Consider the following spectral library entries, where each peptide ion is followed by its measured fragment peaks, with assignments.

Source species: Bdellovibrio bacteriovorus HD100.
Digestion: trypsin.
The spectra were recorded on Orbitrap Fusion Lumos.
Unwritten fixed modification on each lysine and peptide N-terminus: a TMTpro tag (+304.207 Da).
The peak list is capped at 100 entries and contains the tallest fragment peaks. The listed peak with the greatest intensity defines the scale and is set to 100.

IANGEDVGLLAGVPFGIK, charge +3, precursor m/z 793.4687
119.257 [4]
217.133 [8] = PF-CO internal
226.822 [100]
226.835 [5]
228.370 [4]
245.129 [4] = PF internal
302.149 [7] = PFG internal
418.299 [12] = b1
433.276 [17] = y5++
443.732 [6]
451.318 [32] = y1
452.736 [16]
488.273 [8]
489.334 [9] = b2
502.272 [27]
521.778 [6]
522.274 [7]
530.783 [67]
564.403 [10] = y2
587.326 [20]
603.376 [9] = b3
621.423 [29] = y3
643.870 [5]
644.366 [6]
768.495 [9] = y4
789.443 [15] = b5
865.544 [99] = y5
887.442 [5] = b6-NH3
904.470 [41] = b6
1003.537 [11] = b7
1021.631 [5] = y7
1042.548 [7] = b8-H2O
1060.555 [51] = b8
1150.963 [5]
1173.645 [22] = b9
1272.890 [5]
1414.786 [5] = b12
1901.179 [5]
2063.294 [5]
2065.823 [4]
2068.445 [5]
Match probability: 99%

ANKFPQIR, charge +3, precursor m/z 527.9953
226.119 [8]
226.826 [19]
230.170 [7]
232.177 [2]
233.180 [7]
264.398 [1]
271.176 [3] = y2-NH3
280.648 [2]
288.203 [3] = y2
298.665 [1]
305.213 [8] = cleaved tag
308.538 [1]
323.224 [2]
339.201 [4]
348.257 [2] = a1
376.251 [6] = b1
388.287 [6]
393.278 [2]
394.705 [2]
418.298 [4]
447.803 [4]
451.320 [7]
452.283 [2]
461.300 [3]
461.802 [35] = b3++
479.262 [2]
490.295 [3] = b2
496.288 [9] = y4-NH3
513.313 [19] = y4
521.338 [12]
535.335 [36] = b4++
603.867 [4] = y7++
633.894 [4]
639.386 [4]
647.891 [15] = b6++
660.383 [7] = y5
675.404 [7]
676.908 [7]
702.406 [11]
710.423 [9]
710.921 [100]
712.925 [86]
871.557 [3]
872.560 [4]
880.532 [3]
882.520 [3]
893.576 [9]
897.588 [9]
899.590 [5]
900.599 [9]
908.526 [4]
912.536 [5]
914.543 [2]
915.549 [2]
1045.591 [2]
1085.579 [2]
1120.629 [2]
1122.633 [2]
1171.636 [1]
1188.666 [7]
1191.666 [2]
1195.687 [5]
1197.692 [3]
1259.699 [67]
1263.703 [19]
1267.717 [57]
1269.735 [17]
1271.736 [31]
1273.733 [18]
1295.716 [15]
1300.735 [4]
1301.732 [5]
Match probability: 98%